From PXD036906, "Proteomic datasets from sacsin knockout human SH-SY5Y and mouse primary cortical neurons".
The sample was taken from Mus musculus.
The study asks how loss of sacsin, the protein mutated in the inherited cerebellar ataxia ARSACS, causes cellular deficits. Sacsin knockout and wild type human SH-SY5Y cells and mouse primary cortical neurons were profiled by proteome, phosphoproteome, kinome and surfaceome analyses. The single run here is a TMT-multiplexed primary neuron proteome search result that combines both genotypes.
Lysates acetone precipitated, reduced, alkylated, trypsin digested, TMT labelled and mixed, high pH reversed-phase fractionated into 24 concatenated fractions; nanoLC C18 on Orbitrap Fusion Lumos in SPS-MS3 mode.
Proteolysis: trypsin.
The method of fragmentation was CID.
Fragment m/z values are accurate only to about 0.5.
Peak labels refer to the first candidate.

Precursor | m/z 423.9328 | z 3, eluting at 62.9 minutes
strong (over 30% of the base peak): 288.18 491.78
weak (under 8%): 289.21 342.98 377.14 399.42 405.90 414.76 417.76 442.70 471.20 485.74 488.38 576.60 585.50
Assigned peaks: 288.18 [y2], 377.14 [y7-H2O(2+)], 491.78 [b7(2+)]
Potential peptides:
1. [+229.1629]-RLSLPADIR: favoured, 75%
Measured neutral mass: 1268.777 Da